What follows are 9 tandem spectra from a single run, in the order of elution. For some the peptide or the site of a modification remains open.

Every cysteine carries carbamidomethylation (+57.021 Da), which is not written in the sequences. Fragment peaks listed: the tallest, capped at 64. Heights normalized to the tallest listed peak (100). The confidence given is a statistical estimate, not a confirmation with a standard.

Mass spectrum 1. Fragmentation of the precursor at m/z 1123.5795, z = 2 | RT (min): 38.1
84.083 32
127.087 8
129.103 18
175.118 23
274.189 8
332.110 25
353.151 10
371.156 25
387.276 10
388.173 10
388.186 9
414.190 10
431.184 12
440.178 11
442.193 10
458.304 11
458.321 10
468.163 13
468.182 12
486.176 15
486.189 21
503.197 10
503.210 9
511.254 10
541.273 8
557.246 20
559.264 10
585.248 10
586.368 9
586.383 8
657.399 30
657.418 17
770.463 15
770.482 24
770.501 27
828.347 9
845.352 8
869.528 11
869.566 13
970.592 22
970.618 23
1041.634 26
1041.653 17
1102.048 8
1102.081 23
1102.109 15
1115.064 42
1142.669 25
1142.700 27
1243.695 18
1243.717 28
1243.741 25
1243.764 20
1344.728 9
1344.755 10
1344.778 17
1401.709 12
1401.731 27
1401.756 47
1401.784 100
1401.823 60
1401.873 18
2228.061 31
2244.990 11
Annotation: y1 175.118 | y2 274.189 | int TDD 332.110 | b3-NH3 371.156 | y3 387.276 | b3 388.186 | y4 458.304 | b4-NH3 486.189 | b4 503.210 | b5-NH3 585.248 | y5 586.368 | y6 657.399 | y7 770.482 | b8-NH3 828.347 | b8 845.352 | y8 869.566 | y9 970.592 | y10 1041.634 | parent-NH3 2+ 1115.064 | y11 1142.700 | y12 1243.741 | y13 1344.778 | y14 1401.823
Sequence: [Carbamyl]-KTDDVAGDGTTTATVLAQALVR
Chance of being right: 0.80
Close rivals: none of these 0.20
Neutral mass: 2245.144 Da

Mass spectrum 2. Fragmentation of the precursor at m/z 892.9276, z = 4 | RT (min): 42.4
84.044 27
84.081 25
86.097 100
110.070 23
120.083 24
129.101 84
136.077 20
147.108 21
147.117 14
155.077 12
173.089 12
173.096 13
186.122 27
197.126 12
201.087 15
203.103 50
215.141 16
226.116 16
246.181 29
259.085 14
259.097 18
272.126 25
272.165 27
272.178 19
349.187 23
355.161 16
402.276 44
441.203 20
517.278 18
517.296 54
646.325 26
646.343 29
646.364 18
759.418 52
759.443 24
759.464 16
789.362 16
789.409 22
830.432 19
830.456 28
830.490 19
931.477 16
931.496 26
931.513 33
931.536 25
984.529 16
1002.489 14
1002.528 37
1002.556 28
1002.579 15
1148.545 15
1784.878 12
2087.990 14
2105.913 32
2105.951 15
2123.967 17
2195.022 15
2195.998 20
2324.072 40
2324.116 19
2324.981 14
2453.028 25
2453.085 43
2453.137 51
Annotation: imm(E-H2O) 84.044 | imm(K-NH3) 84.081 | imm(L/I) 86.097 | imm(H) 110.070 | imm(F) 120.083 | y1-H2O 129.101 | imm(Y) 136.077 | y2 246.181 | int N[Deamidated]GV 272.126 | b3 349.187 | y4 402.276 | b5 517.278 | y5 517.296 | y6 646.343 | y7 759.418 | y8 830.456 | y9 931.513 | y10-H2O 984.529 | y10 1002.556 | b11 1148.545 | parent 2+ 1784.878 | b22 2195.998
Sequence: YGKPAGSQPFDFVFHGGSGSTAEEIATALEN[Deamidated]GVVK
Chance of being right: 0.90
Bonds covered: 12 of 34
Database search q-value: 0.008
Neutral mass: 3567.681 Da

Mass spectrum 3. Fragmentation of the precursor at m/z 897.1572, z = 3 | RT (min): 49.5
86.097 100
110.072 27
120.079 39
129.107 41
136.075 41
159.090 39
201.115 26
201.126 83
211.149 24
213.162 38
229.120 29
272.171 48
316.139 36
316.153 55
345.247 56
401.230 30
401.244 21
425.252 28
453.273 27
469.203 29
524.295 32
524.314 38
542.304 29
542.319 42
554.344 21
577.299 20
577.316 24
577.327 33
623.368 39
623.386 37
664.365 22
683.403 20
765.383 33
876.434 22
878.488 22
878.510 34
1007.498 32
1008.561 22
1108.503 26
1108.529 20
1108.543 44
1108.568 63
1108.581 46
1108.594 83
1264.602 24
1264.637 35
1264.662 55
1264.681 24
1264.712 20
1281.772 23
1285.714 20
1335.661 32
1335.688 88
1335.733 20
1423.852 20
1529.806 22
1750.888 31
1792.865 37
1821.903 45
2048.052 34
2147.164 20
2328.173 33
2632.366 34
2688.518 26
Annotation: imm(L/I) 86.097 | imm(H) 110.072 | b2 201.126 | y2 272.171 | b3 316.153 | b5-H2O 524.314 | b5 542.319 | y5 577.316 | b6-H2O 623.368 | y6 664.365 | y8 878.488 | y10 1108.581 | y12 1264.662 | y26-NH3 2+ 1285.714 | y13 1335.688 | b14-H2O 1335.733 | y18 1750.888 | y19 1821.903 | y21 2048.052 | y22 2147.164
Sequence: TVDLLVLLAGGTAEAGVTEITSPHAPR isolated at M+1
Chance of being right: 0.99
Bonds covered: 13 of 26
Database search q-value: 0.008
Taxon: Streptomyces globisporus
Neutral mass: 2688.450 Da (M+1 peak)

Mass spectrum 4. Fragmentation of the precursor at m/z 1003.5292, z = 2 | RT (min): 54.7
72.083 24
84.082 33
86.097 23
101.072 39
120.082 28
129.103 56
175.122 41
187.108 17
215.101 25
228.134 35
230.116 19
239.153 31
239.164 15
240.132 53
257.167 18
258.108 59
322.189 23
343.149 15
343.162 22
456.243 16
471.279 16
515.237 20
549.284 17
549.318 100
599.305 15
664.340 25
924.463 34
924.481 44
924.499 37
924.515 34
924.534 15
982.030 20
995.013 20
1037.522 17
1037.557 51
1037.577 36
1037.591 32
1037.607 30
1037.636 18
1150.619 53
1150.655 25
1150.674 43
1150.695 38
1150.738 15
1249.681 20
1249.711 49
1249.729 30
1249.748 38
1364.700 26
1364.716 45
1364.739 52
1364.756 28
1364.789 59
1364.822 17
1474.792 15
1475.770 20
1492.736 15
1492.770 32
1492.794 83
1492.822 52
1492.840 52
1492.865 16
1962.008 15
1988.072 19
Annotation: imm(V) 72.083 | imm(K-NH3) 84.082 | imm(L/I) 86.097 | imm(Q) 101.072 | imm(F) 120.082 | y1 175.122 | a2 230.116 | b2 258.108 | y2 322.189 | int QDV 343.162 | int QDVL 456.243 | y4 549.318 | y5 664.340 | y7 924.499 | y15 2+ 924.515 | parent-NH3 2+ 995.013 | y8 1037.577 | y9 1150.655 | y10 1249.729 | y11 1364.756 | y12-H2O 1474.792 | y12-NH3 1475.770 | y12 1492.822
Sequence: [Carbamyl]-DVQKQDVLLFIDNIFR
Chance of being right: 0.85
Close rivals: none of these 0.15
Bonds covered: 12 of 15
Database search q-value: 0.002
Taxon: Streptomyces globisporus
Neutral mass: 2005.044 Da

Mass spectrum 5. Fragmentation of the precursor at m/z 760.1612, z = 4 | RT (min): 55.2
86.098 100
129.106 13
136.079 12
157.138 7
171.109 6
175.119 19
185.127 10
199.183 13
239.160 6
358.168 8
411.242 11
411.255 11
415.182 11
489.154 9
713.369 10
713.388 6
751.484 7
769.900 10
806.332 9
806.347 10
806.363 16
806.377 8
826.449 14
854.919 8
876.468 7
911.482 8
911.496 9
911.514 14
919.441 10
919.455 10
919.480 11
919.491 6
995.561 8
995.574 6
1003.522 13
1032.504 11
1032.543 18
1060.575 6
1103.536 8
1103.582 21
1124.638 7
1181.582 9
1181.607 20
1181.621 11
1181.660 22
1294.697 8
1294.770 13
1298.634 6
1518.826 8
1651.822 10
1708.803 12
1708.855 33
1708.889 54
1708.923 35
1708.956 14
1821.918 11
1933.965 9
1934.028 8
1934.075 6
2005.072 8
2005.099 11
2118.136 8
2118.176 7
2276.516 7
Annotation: imm(L/I) 86.098 | y1 175.119 | y3 411.242 | int GIDE 415.182 | y6 751.484 | y13 2+ 769.900 | b6 806.363 | y14 2+ 826.449 | b23 3+ 876.468 | y16 2+ 911.482 | b7 919.455 | y8 995.561 | b8 1032.543 | b9 1103.582 | y10 1181.621 | y11 1294.697 | y15 1708.889
Sequence: [Carbamyl]-YKDLQDIIAILGIDELGEEDKLVVHR
Chance of being right: 0.65
Close rivals: none of these 0.35
Neutral mass: 3036.616 Da

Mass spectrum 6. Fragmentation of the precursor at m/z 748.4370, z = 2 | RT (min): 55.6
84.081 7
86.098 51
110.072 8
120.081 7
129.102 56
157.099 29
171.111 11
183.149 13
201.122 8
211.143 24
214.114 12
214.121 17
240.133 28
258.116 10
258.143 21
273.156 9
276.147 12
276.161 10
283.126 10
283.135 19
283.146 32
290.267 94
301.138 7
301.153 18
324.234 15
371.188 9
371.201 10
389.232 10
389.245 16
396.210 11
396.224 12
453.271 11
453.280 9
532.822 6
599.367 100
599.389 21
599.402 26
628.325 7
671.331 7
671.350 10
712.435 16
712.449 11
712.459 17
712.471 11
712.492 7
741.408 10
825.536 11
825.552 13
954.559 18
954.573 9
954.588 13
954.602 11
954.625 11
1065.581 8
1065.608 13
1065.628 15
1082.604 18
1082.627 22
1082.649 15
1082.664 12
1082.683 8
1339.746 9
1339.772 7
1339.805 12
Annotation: imm(K-NH3) 84.081 | imm(L/I) 86.098 | a1 129.102 | b1 157.099 | int LP-CO 183.149 | int SI 201.122 | int LP 211.143 | b2 214.121 | y2-H2O 258.143 | a3 273.156 | b3-H2O 283.135 | b3 301.153 | y3 389.245 | b4-H2O 396.224 | int ELLP 453.271 | y9-H2O 2+ 532.822 | y5 599.367 | b6 671.331 | y6 712.459 | y7 825.552 | y8 954.588 | y9-NH3 1065.628 | y9 1082.649 | y12 1339.772
Sequence: [Carbamyl]-IGSIQELLPLLEK
Chance of being right: 0.90
Bonds covered: 9 of 12
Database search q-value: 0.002
Neutral mass: 1494.859 Da

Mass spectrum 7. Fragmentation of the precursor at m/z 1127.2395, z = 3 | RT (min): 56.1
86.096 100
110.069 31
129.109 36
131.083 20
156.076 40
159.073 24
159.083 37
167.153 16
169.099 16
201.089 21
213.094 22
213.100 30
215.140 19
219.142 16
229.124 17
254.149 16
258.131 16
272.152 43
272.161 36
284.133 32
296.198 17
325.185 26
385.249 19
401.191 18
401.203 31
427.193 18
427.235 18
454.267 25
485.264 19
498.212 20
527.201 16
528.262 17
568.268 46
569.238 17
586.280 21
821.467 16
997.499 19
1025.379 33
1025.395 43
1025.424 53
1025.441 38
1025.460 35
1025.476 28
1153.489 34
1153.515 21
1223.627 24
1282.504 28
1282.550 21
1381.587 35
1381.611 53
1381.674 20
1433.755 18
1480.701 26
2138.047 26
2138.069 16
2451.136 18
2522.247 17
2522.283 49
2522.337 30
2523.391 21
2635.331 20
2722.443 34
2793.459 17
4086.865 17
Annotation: imm(L/I) 86.096 | imm(H) 110.069 | a2 131.083 | y1 156.076 | y2 213.100 | b3-H2O 254.149 | b3 272.161 | y3 284.133 | b4 401.203 | int VEKP 454.267 | b5-NH3 498.212 | b6-H2O 568.268 | b6 586.280 | b11-H2O 997.499 | y10 1025.424 | y11 1153.515 | y12 1282.550 | y13 1381.611 | y14 1480.701 | b25 2523.391
Sequence: SALENAASIASLLLTTETLVVEKPAEEEADAGH
Chance of being right: 0.90
Bonds covered: 12 of 32
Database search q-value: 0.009
Neutral mass: 3378.697 Da

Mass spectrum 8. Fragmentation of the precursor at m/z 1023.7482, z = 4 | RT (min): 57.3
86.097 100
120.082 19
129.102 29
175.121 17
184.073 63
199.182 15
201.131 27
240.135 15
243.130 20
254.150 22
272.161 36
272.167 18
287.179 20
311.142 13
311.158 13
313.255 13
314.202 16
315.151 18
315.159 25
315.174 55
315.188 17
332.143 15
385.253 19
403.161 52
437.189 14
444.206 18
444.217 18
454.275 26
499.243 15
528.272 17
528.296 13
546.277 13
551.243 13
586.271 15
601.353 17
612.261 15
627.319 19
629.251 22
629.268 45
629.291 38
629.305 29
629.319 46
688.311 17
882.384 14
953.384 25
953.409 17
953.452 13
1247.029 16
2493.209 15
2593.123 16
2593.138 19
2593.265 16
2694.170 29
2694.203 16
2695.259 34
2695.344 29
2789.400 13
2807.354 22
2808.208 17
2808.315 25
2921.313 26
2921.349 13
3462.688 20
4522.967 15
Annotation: nothing assigned
Sequence: no reliable match
Neutral mass: 4090.964 Da

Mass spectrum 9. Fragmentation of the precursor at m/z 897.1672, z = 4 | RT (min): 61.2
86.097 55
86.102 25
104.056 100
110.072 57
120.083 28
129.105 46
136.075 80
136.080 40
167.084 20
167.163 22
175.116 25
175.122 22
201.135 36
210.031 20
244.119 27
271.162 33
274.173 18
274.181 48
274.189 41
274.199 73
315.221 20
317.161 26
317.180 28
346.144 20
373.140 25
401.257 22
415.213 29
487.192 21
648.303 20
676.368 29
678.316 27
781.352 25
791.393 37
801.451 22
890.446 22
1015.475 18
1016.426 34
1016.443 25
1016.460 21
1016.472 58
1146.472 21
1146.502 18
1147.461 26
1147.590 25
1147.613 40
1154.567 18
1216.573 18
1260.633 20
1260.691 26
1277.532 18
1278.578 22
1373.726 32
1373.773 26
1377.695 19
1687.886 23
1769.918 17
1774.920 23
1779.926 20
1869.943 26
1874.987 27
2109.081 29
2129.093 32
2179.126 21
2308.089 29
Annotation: imm(L/I) 86.097 | imm(H) 110.072 | imm(Y) 136.075 | y1 175.116 | y2 274.189 | y6 676.368 | b7 781.352 | y7 791.393 | y8 890.446 | b9 1015.475 | b10 1146.502 | y10 1147.590 | y20 2+ 1154.567 | y11 1260.691 | b11 1277.532 | y12 1373.773 | y18 2109.081
Sequence: MVHNGIEYAMMQAYAEGWELLEKVDSVTDVR isolated at M+1
Chance of being right: 0.75
Close rivals: MVHNGIEYAMMQ[Deamidated]AYAEGWELLEKVDSVTDVR 0.10; none of these 0.15
Taxon: Streptomyces globisporus
Neutral mass: 3584.640 Da (M+1 peak)

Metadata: Sampled organism(s): Streptomyces globisporus. Streptomyces isolates from the rhizosphere of wild medicinal plants are screened for novel bioactive compounds, with shotgun proteomics used to support discovery and characterization. Isolates were grown in ISP-4 broth for three days and their intracellular proteins were profiled. Mycelium sonicated in ammonium bicarbonate, TCA/acetone precipitation, DTT reduction, iodoacetamide alkylation, trypsin/LysC digestion; microflow C18 LC (90 min gradient) on a TripleTOF 5600, positive ESI, data-dependent acquisition. Enzyme used for proteolysis: trypsin. Which instrument? TripleTOF 5600.